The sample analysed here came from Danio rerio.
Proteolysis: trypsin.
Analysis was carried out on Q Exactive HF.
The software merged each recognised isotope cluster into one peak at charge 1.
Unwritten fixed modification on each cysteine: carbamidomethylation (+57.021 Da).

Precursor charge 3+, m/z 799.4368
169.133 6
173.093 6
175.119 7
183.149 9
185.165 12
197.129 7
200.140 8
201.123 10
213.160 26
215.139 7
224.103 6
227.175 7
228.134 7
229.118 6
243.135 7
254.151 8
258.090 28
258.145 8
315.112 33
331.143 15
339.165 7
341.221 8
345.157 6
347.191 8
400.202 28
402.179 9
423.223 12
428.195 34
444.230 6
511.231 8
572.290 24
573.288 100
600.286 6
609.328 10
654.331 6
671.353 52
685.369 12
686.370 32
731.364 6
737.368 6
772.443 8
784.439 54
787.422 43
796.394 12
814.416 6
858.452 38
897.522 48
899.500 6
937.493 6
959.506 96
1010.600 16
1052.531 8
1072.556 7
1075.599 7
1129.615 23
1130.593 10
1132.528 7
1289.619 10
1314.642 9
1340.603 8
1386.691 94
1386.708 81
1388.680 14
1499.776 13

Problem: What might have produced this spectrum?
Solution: VACLQVIIIPCGITATLPEAEK [99%]

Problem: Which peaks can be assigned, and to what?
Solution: int. TA (173.093), int. VI-28 (185.165), int. IT-18 (197.129), int. QV-28 (200.140), int. VI (213.160), int. IT (215.139), int. II (227.175), int. QV (228.134), int. PC (258.090), y2-18 (258.145), int. PCG (315.112), b3 (331.143), int. LQV (341.221), int. ACL (345.157), y3 (347.191), int. CLQ (402.179), int. IPCG (428.195), b4 (444.230), b5 (572.290), y5 (573.288), b6-17 (654.331), b6 (671.353), y6 (686.370), b7 (784.439), y7 (787.422), y8 (858.452), b8 (897.522), y9 (959.506), b9 (1010.600), y11 (1129.615), y12 (1289.619), y13 (1386.691), y14 (1499.776)